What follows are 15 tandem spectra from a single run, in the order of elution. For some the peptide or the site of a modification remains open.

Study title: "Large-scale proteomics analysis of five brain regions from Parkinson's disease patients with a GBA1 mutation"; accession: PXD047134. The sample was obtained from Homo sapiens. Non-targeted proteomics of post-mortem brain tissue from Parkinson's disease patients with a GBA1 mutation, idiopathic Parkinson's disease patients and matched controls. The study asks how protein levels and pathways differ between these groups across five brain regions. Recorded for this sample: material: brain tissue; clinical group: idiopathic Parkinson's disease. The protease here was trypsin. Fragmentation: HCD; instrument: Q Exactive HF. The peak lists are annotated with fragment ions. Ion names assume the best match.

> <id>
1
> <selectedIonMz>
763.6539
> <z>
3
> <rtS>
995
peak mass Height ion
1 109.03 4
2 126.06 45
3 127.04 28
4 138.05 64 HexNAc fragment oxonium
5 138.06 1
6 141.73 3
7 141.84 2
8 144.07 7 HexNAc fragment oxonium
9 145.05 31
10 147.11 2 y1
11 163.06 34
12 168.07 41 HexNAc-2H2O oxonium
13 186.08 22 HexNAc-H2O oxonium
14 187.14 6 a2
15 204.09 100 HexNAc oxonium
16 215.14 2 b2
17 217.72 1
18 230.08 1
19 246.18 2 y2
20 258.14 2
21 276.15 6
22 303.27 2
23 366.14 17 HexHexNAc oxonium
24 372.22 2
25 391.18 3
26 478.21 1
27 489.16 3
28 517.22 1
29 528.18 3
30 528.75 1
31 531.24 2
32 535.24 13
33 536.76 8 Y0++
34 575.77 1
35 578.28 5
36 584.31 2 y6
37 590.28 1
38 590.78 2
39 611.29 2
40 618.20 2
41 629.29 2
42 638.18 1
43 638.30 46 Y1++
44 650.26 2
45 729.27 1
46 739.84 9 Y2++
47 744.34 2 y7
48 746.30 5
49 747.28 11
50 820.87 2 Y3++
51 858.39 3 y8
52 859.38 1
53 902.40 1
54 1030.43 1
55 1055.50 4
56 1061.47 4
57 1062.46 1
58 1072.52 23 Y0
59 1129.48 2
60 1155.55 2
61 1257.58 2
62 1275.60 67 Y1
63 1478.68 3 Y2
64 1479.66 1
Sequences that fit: {"TLN(+1216.42)C(+57.02)SGGHVK": "probable"}
Modifications: an N-glycan of composition HexNAc2Hex5 on N3 and carbamidomethylation on C4; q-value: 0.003; Protein match: Disintegrin and metalloproteinase domain-containing protein 22 (ADAM22, Q9P0K1); Order not shown by the fragments: T1-L2, S5-H8

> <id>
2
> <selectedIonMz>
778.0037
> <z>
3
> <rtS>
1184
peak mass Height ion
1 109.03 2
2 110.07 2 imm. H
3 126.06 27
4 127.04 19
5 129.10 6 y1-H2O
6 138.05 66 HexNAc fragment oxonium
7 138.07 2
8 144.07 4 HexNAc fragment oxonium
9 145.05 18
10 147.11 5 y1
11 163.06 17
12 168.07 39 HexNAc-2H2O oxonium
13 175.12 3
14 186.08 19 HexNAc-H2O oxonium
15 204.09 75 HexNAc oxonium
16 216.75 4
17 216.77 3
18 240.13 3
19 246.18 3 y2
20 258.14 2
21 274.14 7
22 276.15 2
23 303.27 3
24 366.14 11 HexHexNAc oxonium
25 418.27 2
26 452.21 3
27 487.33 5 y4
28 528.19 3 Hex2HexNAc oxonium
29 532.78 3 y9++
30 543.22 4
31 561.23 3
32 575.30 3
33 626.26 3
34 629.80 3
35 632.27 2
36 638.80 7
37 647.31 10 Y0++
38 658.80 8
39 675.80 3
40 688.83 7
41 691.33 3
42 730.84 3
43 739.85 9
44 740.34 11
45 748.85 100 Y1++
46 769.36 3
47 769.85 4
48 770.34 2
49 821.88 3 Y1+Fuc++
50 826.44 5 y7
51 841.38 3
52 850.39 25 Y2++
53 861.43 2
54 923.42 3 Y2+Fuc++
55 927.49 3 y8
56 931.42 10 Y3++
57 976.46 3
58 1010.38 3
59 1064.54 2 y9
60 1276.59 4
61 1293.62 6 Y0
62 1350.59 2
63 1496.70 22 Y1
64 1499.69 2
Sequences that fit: {"DN(+1038.38)HTHSDIQVK": "probable"}
Modifications: an N-glycan of composition HexNAc2Hex3Fuc1 on N2; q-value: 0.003; Protein match: 5'-3' exonuclease PLD3 (PLD3, Q8IV08); Order not shown by the fragments: D1-N2, H5-D7, I8-Q9

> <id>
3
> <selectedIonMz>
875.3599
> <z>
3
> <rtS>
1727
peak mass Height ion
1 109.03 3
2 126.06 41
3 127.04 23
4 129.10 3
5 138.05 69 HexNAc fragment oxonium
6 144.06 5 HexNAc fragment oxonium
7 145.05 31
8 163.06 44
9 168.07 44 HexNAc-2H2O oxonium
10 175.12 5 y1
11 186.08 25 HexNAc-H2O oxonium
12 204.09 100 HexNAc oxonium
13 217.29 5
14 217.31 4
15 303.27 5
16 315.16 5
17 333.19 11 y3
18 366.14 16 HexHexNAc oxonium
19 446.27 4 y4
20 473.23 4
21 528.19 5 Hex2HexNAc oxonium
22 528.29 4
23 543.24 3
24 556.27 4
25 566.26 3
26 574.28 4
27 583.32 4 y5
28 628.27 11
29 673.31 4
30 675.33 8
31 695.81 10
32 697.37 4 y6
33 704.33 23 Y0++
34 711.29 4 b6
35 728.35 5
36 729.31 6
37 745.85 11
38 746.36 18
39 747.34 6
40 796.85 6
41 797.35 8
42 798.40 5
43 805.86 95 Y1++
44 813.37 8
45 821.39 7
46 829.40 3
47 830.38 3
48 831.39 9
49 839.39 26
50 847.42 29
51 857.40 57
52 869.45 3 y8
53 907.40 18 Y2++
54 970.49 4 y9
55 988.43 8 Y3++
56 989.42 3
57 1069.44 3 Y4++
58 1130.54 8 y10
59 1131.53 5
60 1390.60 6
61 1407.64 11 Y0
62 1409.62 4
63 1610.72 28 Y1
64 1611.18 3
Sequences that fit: {"YN(+1216.42)C(+57.02)TATNHIGTR": "probable"}
Modifications: an N-glycan of composition HexNAc2Hex5 on N2 and carbamidomethylation on C3; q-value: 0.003; Protein match: Neural cell adhesion molecule 2 (NCAM2, O15394); Order not shown by the fragments: Y1-N2, A5-T6, G10-T11

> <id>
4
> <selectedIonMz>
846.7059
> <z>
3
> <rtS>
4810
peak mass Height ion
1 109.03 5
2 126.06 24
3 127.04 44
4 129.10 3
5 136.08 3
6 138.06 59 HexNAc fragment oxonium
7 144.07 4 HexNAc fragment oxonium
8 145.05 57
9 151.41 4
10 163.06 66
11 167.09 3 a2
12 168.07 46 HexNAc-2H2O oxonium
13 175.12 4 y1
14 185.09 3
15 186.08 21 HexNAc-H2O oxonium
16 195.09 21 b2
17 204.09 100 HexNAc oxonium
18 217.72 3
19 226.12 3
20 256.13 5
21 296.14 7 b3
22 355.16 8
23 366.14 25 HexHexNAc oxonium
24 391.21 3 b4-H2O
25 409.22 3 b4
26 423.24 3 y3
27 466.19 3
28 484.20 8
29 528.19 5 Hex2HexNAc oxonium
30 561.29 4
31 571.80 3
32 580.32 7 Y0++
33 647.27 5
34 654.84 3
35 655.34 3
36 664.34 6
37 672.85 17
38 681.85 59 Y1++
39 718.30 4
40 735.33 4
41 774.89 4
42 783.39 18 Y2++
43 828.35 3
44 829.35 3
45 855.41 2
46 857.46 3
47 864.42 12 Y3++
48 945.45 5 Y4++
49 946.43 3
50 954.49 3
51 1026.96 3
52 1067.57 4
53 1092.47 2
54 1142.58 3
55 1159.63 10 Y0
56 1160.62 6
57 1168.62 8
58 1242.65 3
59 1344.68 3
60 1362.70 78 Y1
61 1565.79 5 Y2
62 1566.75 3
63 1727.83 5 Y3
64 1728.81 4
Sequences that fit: {"GHTLTLN(+1378.48)FTR": "probable"}
Modifications: an N-glycan of composition HexNAc2Hex6 on N7; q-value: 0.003; Protein match: Lysosome-associated membrane glycoprotein 1 (LAMP1, P11279); Order not shown by the fragments: G1-H2, T5-N7, F8-T9

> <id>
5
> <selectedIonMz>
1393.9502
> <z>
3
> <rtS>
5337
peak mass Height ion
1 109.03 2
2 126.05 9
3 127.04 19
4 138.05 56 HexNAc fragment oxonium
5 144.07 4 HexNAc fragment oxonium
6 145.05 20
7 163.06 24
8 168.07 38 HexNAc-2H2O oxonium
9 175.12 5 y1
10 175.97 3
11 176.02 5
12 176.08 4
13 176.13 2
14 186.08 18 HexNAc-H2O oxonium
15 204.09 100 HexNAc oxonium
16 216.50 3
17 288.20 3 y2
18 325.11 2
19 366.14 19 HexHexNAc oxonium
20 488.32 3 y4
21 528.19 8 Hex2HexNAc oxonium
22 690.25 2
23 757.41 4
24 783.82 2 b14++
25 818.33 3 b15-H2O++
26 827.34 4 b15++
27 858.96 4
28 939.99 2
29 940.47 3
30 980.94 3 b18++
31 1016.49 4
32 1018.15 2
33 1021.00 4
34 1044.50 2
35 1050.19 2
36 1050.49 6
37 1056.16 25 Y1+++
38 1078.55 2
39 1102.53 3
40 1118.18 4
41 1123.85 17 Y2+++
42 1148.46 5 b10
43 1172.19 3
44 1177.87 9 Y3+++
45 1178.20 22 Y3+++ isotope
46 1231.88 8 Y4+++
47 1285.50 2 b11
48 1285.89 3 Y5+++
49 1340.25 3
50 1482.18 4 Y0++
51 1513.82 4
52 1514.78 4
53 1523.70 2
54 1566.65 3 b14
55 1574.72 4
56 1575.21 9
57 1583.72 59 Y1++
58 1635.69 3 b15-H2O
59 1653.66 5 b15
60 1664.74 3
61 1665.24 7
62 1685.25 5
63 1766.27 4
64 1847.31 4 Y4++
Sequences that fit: {"DEGTYTC(+57.02)ALHHSGHSPPISSQN(+1216.42)VTVLR": "probable"}
Modifications: carbamidomethylation on C7 and an N-glycan of composition HexNAc2Hex5 on N22; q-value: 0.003; Protein match: Thy-1 membrane glycoprotein (THY1, P04216); Order not shown by the fragments: D1-H10, S12-H14, P16-I18, S19-V23, T24-V25

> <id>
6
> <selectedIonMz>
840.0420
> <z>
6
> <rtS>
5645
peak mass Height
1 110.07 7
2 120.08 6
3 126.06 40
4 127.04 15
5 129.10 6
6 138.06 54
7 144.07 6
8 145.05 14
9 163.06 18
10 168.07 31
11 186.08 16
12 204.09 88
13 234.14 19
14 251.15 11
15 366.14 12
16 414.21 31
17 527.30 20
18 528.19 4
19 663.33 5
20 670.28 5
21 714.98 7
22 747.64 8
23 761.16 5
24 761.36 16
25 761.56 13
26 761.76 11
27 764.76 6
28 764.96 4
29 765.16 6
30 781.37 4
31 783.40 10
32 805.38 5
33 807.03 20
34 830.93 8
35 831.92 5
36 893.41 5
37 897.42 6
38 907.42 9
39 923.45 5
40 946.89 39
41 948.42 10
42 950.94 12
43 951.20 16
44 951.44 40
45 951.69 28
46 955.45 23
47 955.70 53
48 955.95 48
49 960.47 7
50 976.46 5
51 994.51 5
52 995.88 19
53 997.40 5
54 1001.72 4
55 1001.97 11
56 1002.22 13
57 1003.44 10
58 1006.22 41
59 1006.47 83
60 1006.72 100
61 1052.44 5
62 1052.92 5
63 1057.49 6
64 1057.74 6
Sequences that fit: none found

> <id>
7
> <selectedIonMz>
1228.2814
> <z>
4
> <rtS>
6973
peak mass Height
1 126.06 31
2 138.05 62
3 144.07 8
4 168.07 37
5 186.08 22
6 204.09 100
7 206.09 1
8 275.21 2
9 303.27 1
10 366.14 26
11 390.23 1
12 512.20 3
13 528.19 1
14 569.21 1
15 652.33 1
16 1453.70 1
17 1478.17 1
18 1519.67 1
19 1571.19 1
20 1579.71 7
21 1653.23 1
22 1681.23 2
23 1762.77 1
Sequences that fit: not identified

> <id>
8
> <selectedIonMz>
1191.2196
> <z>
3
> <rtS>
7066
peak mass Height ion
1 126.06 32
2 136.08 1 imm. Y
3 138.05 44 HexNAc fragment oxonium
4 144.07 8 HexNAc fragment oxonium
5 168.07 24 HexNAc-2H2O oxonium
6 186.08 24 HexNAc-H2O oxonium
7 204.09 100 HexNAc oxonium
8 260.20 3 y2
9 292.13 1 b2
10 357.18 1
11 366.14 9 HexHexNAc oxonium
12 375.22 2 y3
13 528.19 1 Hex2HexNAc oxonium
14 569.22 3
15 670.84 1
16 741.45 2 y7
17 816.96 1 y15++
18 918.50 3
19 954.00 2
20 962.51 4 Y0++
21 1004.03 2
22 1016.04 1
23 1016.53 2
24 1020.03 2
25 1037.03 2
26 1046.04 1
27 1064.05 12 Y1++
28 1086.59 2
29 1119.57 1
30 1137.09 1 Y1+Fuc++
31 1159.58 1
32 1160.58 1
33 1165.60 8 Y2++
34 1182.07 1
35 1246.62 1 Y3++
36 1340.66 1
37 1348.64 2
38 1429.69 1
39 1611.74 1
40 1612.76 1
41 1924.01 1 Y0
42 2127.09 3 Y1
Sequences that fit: {"YQPIN(+1647.61)STHELGPLVDLK": "probable"}
Modifications: an N-glycan of composition HexNAc5Hex3Fuc1 on N5; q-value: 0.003; Protein match: Neuronal cell adhesion molecule (NRCAM, Q92823); Order not shown by the fragments: Y1-Q2, P3-L10, G11-V14, L16-K17

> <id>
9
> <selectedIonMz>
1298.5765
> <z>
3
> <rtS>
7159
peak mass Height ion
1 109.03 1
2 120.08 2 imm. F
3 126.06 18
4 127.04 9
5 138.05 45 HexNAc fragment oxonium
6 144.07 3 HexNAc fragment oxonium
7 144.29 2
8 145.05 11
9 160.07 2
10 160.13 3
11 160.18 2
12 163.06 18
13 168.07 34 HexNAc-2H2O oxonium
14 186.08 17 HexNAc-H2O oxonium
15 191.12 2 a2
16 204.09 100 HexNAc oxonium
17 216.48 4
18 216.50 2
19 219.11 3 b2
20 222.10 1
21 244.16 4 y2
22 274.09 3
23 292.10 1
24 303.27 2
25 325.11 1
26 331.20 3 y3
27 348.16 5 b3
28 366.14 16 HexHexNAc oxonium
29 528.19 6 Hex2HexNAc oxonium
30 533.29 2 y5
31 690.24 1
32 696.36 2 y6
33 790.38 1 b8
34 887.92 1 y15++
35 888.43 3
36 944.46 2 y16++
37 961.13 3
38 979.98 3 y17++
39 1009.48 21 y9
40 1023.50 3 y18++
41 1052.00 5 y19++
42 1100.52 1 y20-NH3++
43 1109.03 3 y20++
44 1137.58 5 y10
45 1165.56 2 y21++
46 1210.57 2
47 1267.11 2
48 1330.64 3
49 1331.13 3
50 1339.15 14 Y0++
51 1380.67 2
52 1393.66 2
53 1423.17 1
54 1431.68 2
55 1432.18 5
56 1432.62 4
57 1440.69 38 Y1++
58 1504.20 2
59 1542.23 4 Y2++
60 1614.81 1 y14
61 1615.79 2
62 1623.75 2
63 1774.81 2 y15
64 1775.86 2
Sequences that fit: {"FAEINGSALC(+57.02)SYNLKPSEYTTSPK plus an N-glycan near 1216 Da; its composition is open": "probable"}

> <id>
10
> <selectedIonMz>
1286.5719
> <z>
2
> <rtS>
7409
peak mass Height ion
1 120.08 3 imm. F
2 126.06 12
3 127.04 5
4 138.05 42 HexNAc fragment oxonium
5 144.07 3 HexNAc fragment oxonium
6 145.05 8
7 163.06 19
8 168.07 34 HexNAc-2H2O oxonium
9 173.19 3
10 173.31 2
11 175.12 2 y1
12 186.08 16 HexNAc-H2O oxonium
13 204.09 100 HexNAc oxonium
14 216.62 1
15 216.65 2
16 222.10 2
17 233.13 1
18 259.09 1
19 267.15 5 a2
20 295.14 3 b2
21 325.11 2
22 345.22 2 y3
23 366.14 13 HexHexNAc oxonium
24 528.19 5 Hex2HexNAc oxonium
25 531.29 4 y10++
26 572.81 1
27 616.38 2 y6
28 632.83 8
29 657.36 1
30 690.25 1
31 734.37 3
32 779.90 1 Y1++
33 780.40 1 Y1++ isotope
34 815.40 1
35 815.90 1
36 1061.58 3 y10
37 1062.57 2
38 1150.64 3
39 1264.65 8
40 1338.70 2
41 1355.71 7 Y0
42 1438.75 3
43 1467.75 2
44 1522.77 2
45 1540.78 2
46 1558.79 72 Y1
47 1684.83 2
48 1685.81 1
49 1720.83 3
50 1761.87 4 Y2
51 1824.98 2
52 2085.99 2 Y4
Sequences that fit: {"FFPYAN(+1216.42)GTLGIR": "probable"}
Modifications: an N-glycan of composition HexNAc2Hex5 on N6; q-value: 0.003; Protein match: Neural cell adhesion molecule L1 (L1CAM, P32004); Order not shown by the fragments: P3-N6, G7-L9, G10-I11

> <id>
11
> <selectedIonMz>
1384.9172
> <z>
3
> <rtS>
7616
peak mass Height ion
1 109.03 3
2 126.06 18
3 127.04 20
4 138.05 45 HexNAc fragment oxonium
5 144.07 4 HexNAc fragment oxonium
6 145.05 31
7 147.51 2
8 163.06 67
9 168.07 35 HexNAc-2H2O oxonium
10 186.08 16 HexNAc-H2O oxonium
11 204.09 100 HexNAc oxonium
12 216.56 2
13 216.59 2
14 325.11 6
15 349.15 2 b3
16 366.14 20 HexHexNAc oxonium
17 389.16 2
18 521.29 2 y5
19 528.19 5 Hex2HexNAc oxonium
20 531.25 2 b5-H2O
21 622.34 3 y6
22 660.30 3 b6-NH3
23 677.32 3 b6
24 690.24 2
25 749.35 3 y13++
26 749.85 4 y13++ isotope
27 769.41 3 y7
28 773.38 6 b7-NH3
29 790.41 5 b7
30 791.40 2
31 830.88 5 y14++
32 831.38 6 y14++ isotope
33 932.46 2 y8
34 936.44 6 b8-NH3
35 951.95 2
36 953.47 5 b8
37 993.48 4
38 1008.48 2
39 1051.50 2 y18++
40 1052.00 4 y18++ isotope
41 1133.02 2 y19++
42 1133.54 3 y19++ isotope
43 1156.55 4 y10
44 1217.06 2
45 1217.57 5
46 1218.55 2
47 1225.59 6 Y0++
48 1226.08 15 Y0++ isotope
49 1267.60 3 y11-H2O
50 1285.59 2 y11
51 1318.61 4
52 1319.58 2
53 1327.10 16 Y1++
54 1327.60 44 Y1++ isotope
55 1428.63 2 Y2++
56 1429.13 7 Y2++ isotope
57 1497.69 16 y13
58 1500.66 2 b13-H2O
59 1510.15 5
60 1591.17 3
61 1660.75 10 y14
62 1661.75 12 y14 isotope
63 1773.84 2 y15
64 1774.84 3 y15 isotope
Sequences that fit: {"AN(+1702.58)YSLQIYPDESHYFTSSSLK": "probable"}
Modifications: an N-glycan of composition HexNAc2Hex8 on N2; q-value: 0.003; Protein match: A-type potassium channel modulatory protein DPP6 (DPP6, P42658); Order not shown by the fragments: A1-N2, S4-Q6, P9-D10, S12-H13, S17-K21

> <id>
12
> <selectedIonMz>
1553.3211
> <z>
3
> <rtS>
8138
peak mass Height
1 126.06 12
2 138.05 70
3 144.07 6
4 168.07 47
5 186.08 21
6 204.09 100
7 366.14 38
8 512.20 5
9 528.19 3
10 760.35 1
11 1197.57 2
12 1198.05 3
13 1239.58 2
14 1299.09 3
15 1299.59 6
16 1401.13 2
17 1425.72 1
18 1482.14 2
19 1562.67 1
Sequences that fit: unassigned

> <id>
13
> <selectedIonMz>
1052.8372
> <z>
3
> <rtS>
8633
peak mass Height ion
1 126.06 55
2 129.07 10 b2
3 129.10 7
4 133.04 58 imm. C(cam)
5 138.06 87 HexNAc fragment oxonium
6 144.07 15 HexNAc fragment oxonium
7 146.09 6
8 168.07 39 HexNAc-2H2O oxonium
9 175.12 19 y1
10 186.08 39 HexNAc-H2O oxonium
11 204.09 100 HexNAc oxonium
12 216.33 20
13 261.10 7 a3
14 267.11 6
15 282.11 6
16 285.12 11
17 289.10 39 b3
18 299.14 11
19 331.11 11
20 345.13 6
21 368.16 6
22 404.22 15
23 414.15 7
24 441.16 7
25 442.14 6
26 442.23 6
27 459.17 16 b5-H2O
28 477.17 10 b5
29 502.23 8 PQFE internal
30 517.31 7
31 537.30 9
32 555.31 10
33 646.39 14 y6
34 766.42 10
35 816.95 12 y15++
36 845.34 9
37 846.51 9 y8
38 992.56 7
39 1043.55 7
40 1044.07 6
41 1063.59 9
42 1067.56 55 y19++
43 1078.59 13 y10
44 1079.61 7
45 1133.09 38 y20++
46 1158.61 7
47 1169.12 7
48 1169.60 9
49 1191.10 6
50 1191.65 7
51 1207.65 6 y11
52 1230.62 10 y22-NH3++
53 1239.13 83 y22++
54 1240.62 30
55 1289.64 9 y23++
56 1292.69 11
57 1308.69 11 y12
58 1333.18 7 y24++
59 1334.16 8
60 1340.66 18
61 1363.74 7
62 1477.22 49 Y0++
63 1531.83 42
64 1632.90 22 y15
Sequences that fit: {"GAC(+57.02)STPDMPQFEPVKTETMTVSSLAIR, carrying O-linked sugar of composition HexNAc1 (+203.079 Da) at an undetermined site": "probable"}

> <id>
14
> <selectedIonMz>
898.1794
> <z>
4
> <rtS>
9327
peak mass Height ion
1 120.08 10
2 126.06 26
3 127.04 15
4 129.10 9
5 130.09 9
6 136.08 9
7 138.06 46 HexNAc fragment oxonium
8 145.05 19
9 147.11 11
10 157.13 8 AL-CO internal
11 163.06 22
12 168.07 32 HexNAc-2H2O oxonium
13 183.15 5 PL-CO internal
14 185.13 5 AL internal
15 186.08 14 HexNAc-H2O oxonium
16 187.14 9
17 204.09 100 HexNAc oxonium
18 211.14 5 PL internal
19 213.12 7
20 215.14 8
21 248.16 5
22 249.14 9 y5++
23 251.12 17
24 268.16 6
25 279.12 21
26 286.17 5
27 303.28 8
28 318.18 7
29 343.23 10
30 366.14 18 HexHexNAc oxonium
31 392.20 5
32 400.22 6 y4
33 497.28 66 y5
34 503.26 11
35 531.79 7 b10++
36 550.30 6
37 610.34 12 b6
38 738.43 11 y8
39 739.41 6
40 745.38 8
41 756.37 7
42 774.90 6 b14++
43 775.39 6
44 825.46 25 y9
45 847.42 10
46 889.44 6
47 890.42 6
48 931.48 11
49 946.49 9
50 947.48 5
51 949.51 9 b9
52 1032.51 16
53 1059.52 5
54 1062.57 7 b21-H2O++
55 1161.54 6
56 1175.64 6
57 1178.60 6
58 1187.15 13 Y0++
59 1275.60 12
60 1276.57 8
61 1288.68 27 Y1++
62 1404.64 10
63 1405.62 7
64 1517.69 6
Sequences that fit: {"RIGPGEPLELLC(+57.02)N(+1216.42)VSGALPPAGR": "probable"}
Modifications: carbamidomethylation on C12 and an N-glycan of composition HexNAc2Hex5 on N13; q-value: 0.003; Protein match: Immunoglobulin superfamily member 8 (IGSF8, Q969P0); Order not shown by the fragments: R1-E6, P7-E9, L11-V14, G16-L18, P20-R23

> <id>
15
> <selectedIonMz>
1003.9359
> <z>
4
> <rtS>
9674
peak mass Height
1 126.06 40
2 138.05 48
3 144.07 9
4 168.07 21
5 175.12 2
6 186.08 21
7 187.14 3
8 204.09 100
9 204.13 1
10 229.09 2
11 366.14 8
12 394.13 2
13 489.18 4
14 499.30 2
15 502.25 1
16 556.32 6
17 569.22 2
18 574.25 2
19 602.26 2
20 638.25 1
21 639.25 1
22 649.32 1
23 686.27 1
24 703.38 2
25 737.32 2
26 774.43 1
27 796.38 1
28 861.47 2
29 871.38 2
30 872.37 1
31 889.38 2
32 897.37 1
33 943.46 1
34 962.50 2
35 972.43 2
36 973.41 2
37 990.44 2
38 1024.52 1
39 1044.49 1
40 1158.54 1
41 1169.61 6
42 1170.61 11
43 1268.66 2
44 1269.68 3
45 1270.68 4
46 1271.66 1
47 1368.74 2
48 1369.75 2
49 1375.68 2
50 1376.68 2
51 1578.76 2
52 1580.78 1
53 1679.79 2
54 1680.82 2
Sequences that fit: no confident match